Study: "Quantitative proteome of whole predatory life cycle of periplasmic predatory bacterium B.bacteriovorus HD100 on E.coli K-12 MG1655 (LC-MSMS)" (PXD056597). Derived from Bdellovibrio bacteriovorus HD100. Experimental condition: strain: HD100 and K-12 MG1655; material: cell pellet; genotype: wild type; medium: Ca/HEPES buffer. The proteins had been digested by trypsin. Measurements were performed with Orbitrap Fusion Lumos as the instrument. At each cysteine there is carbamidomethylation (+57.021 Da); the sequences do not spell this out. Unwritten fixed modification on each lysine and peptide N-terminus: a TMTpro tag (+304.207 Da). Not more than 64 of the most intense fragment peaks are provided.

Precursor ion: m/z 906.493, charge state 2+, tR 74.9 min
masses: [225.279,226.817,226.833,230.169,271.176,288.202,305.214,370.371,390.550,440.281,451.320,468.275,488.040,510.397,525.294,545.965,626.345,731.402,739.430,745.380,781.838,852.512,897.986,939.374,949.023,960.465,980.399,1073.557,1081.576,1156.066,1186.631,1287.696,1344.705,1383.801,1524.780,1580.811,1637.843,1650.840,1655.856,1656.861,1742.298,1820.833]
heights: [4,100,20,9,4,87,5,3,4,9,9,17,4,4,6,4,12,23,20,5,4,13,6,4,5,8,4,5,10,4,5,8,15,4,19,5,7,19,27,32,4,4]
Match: YGTILNDNTLDIR, 70% / YGTIINDNTLDIR, 30%
Mass alone cannot separate the I and L versions.
Precursor neutral mass: 1810.971 Da
Marked peaks under the best match: y2-NH3 271.176, y2 288.202, whole tag 305.214, a1 440.281, b1 468.275, b2 525.294, b3 626.345, y6 731.402, b4 739.430, b5 852.512, prec-NH3++ 897.986, y8 960.465, y9 1073.557, b7 1081.576, y10 1186.631, y11 1287.696, y12 1344.705, b11 1524.780, b12 1637.843